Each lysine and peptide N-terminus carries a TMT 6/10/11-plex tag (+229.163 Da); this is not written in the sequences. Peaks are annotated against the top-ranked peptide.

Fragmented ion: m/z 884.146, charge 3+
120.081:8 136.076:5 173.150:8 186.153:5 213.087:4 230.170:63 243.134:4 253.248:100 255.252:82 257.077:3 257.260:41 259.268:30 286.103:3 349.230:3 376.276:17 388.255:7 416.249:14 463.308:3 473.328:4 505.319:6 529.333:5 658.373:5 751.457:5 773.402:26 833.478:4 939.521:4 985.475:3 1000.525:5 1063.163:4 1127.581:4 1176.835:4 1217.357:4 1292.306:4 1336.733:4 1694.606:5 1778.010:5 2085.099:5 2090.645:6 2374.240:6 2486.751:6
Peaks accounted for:
  376.276 y1+
  505.319 y2+
  751.457 y4+
  833.478 y10++
  939.521 y12++
  416.249 b1+
  529.333 b2+
  658.373 b3+
  773.402 b4+
  985.475 b6+
  388.255 a1+
  120.081 Imm-F
  230.170 intact tag
Interpretation: WLEDPDAEEVKEFVEK, probability 99%
Formula: C113[13C]12H191N22[15N]3O37
Calculated mass: 2649.4146 Da
Explained intensity: 32%
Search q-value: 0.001
Protein match: Prolyl endopeptidase (KIW84_050379, A0A9D4WH88)
Neutral mass: 2649.416 Da
Order taken from the database: P5-D6, A7-E12, F13-V14

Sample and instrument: The sample originates from Lathyrus oleraceus subsp. oleraceus. Digestion: trypsin. The spectra were recorded on Q Exactive.